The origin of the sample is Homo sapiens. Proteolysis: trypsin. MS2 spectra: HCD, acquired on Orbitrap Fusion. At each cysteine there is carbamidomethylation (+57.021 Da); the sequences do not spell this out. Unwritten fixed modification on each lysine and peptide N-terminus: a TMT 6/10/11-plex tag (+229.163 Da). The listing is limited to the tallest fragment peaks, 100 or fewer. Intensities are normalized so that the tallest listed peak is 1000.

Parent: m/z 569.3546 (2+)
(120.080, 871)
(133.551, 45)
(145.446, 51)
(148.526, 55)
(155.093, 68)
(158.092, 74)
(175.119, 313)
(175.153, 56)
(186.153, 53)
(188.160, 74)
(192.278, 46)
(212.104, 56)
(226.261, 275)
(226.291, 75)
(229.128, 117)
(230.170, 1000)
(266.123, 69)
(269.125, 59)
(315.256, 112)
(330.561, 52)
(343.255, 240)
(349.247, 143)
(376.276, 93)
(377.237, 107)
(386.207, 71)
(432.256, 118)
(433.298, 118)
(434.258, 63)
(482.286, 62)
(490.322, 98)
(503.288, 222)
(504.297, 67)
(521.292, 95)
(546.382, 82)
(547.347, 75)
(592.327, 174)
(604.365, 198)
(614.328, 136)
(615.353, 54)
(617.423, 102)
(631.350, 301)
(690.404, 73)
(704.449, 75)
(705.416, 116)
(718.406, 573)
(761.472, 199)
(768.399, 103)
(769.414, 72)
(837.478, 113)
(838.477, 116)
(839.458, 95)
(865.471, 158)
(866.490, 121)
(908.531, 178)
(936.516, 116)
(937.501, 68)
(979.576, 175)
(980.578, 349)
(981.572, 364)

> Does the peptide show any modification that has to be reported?
Negative.

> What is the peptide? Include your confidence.
* FGSALGK (confidence 0.99)

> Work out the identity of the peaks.
imm. F: 120.080
intact tag: 230.170
a1: 349.247
y1: 376.276
b1: 377.237
y2: 433.298
b2: 434.258
b3-H2O: 503.288
b3: 521.292
y3: 546.382
b4: 592.327
y4: 617.423
y5: 704.449
b5: 705.416
y6: 761.472

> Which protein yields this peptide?
Splicing factor ESS-2 homolog (ESS2, Q96DF8), residues 87 to 93.

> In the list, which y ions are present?
y1, y2, y3, y4, y5 and y6.

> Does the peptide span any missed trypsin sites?
None were missed.

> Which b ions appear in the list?
b1, b2, b3, b4 and b5.